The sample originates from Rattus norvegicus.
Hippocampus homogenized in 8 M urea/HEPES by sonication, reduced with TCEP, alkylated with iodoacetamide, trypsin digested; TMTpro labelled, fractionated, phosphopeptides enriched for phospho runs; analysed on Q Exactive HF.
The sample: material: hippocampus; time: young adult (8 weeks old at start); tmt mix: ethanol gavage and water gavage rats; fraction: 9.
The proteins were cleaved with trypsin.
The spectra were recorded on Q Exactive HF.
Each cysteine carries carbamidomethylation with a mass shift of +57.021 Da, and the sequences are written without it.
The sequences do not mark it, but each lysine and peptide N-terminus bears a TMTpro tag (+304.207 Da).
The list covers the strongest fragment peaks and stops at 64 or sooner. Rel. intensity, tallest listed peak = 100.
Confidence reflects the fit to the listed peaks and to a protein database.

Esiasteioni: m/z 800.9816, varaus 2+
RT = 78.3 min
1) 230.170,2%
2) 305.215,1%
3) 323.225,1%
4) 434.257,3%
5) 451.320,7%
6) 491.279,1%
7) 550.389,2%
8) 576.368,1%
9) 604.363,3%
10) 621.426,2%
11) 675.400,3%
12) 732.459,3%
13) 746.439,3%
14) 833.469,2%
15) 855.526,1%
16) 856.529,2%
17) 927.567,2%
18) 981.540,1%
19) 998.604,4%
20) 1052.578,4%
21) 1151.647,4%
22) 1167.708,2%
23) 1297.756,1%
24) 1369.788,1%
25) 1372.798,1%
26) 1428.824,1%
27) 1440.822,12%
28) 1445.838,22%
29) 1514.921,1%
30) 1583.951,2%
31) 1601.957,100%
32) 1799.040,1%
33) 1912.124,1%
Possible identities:
1. EGIAASFAVK [confident, 99%]
PTMs: only the fixed ones
Formula: C61[13C]14H123N13[15N]4O20
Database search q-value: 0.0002
Species: Rattus norvegicus
Stretches of unproven order: none
Annotation: [(451.320, "y1"), (550.389, "y2"), (621.426, "y3"), (855.526, "y5"), (1167.708, "y9"), (434.257, "b1"), (491.279, "b2"), (604.363, "b3"), (675.400, "b4"), (746.439, "b5"), (833.469, "b6"), (576.368, "a3"), (305.215, "tag ion")]